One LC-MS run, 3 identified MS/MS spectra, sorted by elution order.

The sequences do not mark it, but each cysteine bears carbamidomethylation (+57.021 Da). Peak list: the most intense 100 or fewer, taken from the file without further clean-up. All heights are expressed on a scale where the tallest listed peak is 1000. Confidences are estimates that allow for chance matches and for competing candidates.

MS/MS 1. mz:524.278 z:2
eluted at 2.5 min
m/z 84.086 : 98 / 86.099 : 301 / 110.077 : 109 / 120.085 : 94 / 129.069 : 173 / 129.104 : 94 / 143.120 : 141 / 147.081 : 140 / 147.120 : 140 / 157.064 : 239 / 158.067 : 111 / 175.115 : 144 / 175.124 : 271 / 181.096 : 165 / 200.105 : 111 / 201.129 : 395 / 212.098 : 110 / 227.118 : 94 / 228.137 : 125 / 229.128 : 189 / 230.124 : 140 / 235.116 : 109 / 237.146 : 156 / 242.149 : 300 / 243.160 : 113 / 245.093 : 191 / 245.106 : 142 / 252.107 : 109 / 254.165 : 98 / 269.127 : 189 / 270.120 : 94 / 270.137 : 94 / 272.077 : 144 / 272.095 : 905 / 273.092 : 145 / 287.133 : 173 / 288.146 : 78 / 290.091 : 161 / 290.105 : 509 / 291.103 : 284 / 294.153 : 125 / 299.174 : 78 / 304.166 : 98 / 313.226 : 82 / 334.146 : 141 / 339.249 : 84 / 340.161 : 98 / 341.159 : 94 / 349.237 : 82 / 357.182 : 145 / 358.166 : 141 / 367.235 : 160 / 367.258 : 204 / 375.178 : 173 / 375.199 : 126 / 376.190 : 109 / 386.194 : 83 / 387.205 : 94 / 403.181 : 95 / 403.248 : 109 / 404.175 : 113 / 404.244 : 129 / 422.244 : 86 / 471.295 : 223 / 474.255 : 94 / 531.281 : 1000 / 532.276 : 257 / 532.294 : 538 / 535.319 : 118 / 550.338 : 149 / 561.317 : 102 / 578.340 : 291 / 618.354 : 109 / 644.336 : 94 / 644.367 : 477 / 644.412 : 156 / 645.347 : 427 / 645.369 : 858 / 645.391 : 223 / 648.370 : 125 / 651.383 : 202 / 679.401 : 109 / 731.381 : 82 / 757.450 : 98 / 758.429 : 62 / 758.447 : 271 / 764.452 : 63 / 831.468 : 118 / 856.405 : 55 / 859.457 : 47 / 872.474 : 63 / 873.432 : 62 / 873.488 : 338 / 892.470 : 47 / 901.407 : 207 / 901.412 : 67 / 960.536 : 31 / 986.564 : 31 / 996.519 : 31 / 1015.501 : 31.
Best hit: SSDILGAVER picked at isotope +1, strong, 90%
PTMs: none | Chemical formula: C43H75N13O17
Annotated peaks:
86.099,imm(L/I)
147.081,a_2
157.064,b_2-H2O
175.115,y_1
228.137,internal GAV
242.149,internal LGA
272.095,b_3-H2O
287.133,y_2-NH3
290.105,b_3
304.166,y_2
375.178,a_4
386.194,y_3-NH3
403.181,b_4
474.255,y_4
531.281,y_5
532.276,y_5 iso1
644.336,b_7
644.367,y_6
645.347,b_7 iso1
645.369,y_6 iso1
757.450,y_7
758.447,y_7 iso1
872.474,y_8
873.488,y_8 iso1

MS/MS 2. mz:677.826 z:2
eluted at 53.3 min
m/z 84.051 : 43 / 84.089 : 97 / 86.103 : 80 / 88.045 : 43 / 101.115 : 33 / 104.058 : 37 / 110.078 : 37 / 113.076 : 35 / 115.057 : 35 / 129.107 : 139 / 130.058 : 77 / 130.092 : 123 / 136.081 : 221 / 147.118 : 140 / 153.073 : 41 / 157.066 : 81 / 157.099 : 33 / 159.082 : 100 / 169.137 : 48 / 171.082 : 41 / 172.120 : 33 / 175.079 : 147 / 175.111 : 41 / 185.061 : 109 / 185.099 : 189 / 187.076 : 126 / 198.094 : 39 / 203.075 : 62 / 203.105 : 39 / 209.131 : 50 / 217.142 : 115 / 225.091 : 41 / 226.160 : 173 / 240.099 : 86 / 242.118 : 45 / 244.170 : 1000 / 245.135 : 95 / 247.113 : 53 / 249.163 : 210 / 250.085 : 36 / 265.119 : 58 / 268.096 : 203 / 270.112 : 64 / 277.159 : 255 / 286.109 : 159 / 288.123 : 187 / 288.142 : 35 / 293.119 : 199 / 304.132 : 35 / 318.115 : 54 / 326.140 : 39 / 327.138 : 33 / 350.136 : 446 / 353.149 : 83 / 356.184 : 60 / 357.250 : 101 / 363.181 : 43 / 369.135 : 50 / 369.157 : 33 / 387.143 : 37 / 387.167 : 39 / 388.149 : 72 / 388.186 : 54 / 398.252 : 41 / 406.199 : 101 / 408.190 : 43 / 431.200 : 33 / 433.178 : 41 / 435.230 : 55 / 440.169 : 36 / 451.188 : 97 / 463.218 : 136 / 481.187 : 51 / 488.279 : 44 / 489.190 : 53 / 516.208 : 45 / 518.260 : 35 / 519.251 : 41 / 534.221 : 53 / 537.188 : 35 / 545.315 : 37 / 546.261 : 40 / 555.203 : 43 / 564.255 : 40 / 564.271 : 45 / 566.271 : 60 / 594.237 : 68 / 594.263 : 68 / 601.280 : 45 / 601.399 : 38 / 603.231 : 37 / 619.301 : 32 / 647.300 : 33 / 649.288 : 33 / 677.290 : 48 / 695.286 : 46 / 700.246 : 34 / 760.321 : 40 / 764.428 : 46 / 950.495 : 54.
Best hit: DSTTGEYIMIPK, very strong, 99%
PTMs: none | Chemical formula: C59H95N13O21S
Annotated peaks:
147.118,y_1
185.061,b_2-H2O
244.170,y_2
270.112,internal TGE-H2O
286.109,b_3-H2O
288.123,internal TGE
350.136,internal GEY
357.250,y_3
387.143,b_4-H2O
388.186,internal EYI-H2O
406.199,internal EYI
408.190,internal YIM
451.188,internal TGEY
463.218,internal GEYI
488.279,y_4
764.428,y_6
950.495,y_8

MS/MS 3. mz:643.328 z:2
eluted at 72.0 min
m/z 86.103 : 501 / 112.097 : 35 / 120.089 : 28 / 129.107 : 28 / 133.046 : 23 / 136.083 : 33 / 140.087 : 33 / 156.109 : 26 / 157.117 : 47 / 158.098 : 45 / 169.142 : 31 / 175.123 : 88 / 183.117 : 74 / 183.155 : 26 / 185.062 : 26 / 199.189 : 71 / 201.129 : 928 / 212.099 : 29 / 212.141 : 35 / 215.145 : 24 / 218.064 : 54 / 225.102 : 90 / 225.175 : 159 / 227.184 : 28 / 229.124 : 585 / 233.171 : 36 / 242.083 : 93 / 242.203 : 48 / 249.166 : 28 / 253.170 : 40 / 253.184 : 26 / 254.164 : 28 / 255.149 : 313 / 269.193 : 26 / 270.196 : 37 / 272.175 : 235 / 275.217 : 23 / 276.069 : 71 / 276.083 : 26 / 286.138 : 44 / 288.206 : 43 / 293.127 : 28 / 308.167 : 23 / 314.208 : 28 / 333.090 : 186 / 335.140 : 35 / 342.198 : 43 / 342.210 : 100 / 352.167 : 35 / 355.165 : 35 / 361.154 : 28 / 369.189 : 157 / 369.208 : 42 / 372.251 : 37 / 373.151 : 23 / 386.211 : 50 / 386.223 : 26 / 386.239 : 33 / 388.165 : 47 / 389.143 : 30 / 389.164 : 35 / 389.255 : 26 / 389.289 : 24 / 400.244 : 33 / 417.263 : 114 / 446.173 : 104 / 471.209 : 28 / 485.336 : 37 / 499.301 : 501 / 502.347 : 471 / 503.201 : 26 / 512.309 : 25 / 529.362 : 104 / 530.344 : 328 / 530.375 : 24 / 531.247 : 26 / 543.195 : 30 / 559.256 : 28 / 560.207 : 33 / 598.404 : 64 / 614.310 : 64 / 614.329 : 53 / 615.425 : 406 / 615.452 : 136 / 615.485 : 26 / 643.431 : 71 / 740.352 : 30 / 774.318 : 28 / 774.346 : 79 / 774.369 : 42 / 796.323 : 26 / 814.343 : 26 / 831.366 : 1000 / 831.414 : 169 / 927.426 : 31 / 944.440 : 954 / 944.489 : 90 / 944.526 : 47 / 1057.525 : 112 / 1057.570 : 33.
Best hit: DLILGCDLNPR, very strong, 99%
PTMs: only the fixed ones | Chemical formula: C54H92N16O18S
Annotated peaks:
158.098,y_1-NH3
175.123,y_1
201.129,a_2
212.099,internal NP
229.124,b_2
254.164,y_2-H2O
255.149,y_2-NH3
272.175,y_2
276.069,internal CD
314.208,a_3
333.090,internal GCD
342.198,b_3
369.189,y_3-NH3
386.211,y_3
389.143,internal CDL
446.173,internal LGCD
499.301,y_4
512.309,b_5
614.329,y_5
774.346,y_6
814.343,y_7-NH3
831.366,y_7
927.426,y_8-NH3
944.440,y_8
1057.525,y_9

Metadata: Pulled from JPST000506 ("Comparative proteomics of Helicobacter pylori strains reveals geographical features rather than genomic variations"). The peptides result from digestion with trypsin.